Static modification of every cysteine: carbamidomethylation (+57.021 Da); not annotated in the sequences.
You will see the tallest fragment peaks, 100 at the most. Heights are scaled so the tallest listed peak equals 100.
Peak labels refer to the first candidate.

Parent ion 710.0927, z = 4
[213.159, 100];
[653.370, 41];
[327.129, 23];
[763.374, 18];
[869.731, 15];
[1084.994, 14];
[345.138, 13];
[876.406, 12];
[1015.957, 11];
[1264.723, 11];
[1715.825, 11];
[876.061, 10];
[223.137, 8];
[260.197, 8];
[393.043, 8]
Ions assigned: 260.197 [y2], 653.370 [y5], 763.374 [y13^2], 1015.957 [y17^2], 213.159 [b2], 327.129 [NPD internal], 345.138 [ENT internal]
Top candidate: VIENTLHDMMKGNPDRSMDQHQIK, 0.60
Precursor neutral mass: 2836.342 Da

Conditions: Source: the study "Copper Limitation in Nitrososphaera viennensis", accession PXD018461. organism=Nitrososphaera viennensis EN76. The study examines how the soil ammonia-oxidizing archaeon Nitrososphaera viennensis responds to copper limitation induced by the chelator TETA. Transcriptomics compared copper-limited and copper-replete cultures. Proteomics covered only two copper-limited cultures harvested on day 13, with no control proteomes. Experimental condition: strain: EN76; material: cells; treatment: copper limitation (TETA chelator); time: 13 days; extract: TRIzol protein extract. The peptides come from proteins digested with trypsin. Acquired on Q Exactive Plus. Multiply charged fragments may be listed at their singly charged m/z, since the data were charge-deconvoluted.